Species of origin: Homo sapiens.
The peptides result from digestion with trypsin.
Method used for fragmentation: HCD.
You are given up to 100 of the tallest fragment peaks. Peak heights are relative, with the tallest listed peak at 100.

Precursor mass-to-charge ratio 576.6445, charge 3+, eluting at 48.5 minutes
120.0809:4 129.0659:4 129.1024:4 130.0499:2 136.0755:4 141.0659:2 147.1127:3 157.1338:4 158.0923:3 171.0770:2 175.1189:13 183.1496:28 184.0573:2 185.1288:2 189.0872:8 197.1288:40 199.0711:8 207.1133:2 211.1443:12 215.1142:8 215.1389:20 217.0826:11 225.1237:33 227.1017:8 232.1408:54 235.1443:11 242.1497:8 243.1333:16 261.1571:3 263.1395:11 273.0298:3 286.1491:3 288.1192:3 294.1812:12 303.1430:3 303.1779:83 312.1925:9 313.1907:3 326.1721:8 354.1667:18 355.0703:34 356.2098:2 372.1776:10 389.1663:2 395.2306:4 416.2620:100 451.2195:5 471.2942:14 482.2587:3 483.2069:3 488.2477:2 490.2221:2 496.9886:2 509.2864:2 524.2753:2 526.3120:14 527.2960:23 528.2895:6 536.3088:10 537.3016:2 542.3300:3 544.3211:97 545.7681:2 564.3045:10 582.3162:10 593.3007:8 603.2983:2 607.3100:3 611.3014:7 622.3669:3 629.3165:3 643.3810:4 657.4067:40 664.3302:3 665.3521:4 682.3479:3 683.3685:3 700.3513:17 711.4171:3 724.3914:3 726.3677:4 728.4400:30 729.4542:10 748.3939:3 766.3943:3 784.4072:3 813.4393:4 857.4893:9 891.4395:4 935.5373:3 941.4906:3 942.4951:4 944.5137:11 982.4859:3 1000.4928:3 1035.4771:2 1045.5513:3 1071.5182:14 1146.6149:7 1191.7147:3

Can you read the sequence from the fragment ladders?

The precursor's neutral mass is 1726.912 Da, given m/z 576.6445 and charge 3+.

Here is the y series, read from the C-terminus and starting from water plus a proton (19.018):
y1 175.1189: +156.1011 = R
y2 232.1408: +57.0219 = G
y3 303.1779: +71.0371 = A
y4 416.2620: +113.0841 = L/I
y5 544.3211: +128.0591 = Q
y6 657.4067: +113.0856 = L/I
y7 728.4400: +71.0333 = A
y8 857.4893: +129.0493 = possibly E
y9 944.5137: +87.0244 = S
y10 1045.5513: +101.0376 = T
y11 1146.6149: +101.0636 = T
Beyond the last y ion, up to the whole peptide (MH+): 581.30 = an unread stretch

With a proton (1.007) as the starting point, the b ladder from the N-terminus reads:
b2 243.1333: +242.1260 = perhaps E + L/I, or K + N (order unknown)
b3 372.1776: +129.0443 = E
b5 582.3162: +210.1386 = perhaps L/I + P (order unknown)
b6 683.3685: +101.0523 = T
b7 784.4072: +101.0387 = T
b9 1000.4928: +216.0856 = perhaps D + T, or E + S (order unknown)
b10 1071.5182: +71.0254 = A

These singly charged ions give only part of the sequence: <242.1260>E<210.1386>TTS<129.0493>ALQLAGR. Each L may be isoleucine.

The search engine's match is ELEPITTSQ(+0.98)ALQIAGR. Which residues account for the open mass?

242.1260 Da is EL, whose residues add up to 242.127.
210.1386 Da is PI, whose residues add up to 210.137.
129.0493 Da is Q(+0.98), whose residues add up to 129.043.
Total: 1726.910 Da calculated, 1726.912 Da from the precursor.

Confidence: 99%
Fragment assignments:
y1 175.1189
y2 232.1408
y3 303.1779
y4 416.2620
y5 544.3211
y6 657.4067
y7 728.4400
y8 857.4893
y9 944.5137
y10 1045.5513
y11 1146.6149
b2 243.1333
b3 372.1776
b5 582.3162
b6 683.3685
b7 784.4072
b9 1000.4928
b10 1071.5182
y1-NH3 158.0923
y2-NH3 215.1142
y3-NH3 286.1491
y5-NH3 527.2960
y7-NH3 711.4171
y7-NH3^2+ 356.2098
b2-H2O 225.1237
b3-H2O 354.1667
b4-H2O 451.2195
b5-H2O 564.3045
b6-H2O 665.3521
b7-H2O 766.3943
b9-H2O 982.4859
a2 215.1389
internal AG 129.0659
internal AL-CO 157.1338
internal TS-H2O 171.0770
internal PI-CO 183.1496
internal AL 185.1288
internal TS 189.0872
internal SQ(+0.98)-H2O 199.0711
internal PI 211.1443
internal SQ(+0.98) 217.0826
internal EP 227.1017
internal LQ 242.1497
internal SQ(+0.98)A 288.1192
internal PIT-H2O 294.1812
internal PIT 312.1925
internal TSQ(+0.98)A 389.1663
internal PITTSQ(+0.98) 629.3165